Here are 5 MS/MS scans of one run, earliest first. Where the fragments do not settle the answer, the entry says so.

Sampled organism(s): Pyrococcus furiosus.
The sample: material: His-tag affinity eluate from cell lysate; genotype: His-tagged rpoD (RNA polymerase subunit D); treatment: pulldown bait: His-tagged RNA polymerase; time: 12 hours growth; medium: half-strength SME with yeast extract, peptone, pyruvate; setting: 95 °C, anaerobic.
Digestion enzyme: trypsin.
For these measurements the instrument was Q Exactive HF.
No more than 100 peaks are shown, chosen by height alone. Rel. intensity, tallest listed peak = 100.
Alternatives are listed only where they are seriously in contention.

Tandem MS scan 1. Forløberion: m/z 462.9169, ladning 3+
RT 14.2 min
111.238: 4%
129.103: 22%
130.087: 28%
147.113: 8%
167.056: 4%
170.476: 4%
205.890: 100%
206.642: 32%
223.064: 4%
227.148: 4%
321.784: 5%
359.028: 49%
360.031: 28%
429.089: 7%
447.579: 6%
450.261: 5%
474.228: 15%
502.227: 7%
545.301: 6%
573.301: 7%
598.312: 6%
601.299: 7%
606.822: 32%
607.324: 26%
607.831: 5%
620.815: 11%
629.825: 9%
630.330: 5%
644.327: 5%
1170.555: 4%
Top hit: unknown

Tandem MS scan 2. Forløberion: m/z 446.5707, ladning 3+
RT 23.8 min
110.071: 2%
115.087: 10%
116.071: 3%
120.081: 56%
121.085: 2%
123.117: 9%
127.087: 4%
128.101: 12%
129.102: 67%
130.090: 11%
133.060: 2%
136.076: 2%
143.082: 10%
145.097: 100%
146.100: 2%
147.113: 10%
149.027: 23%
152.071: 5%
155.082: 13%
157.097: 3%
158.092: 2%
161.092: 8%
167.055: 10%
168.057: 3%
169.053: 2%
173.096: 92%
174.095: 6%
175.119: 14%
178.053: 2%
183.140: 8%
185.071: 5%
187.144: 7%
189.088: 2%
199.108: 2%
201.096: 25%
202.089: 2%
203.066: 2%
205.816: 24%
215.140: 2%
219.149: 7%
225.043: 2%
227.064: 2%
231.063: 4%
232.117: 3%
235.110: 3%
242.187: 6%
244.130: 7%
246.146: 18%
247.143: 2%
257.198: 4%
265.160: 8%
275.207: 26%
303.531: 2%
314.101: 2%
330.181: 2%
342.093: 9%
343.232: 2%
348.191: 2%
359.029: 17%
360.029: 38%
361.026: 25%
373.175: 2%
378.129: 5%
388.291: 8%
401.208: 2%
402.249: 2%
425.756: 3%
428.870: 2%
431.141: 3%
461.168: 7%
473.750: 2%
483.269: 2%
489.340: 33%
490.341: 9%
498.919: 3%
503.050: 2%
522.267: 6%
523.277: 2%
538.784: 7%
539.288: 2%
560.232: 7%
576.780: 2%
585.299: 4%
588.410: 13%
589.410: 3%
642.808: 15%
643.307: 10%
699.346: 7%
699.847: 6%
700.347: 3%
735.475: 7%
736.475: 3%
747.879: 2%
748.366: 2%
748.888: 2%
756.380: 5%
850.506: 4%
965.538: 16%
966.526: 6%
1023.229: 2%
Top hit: no confident match

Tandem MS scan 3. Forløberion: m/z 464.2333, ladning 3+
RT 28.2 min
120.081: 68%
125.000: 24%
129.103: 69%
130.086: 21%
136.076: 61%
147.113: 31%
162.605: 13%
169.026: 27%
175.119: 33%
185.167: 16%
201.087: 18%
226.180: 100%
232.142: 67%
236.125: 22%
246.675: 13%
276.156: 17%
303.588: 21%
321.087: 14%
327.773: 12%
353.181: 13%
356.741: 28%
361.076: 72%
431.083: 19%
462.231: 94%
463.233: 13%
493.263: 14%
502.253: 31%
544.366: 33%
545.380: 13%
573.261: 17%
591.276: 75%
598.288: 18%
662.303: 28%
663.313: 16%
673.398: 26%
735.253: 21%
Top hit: QSLEASLAETEGR - 0.90
Theoretical neutral mass: 1389.6736 Da
Precursor mass error: +3.2 ppm
Bond coverage: 5 of 12
Protein match: Keratin, type I cytoskeletal 10 (KRT10, P13645)
Location: 387-399
Interpreted peaks: 175.12 [y1], 232.14 [y2], 462.23 [y4], 463.23 [y4 iso1], 573.26 [y5-18], 591.28 [y5], 598.29 [b6-18], 662.30 [y6]

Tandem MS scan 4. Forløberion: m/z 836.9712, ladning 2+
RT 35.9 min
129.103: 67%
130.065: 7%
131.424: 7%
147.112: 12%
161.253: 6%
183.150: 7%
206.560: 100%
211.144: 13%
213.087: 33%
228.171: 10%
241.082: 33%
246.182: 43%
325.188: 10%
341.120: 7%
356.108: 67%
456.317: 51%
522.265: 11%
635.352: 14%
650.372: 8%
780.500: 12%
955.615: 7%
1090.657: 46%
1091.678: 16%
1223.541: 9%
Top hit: unidentified

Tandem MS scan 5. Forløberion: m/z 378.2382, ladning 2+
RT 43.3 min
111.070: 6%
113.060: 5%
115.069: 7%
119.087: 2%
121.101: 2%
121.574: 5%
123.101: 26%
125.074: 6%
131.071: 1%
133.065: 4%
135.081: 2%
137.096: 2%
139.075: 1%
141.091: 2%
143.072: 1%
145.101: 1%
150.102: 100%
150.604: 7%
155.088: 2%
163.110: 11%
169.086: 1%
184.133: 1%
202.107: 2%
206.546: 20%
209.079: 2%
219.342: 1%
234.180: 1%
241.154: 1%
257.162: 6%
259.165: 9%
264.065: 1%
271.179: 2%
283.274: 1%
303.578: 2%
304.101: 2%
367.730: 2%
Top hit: not identified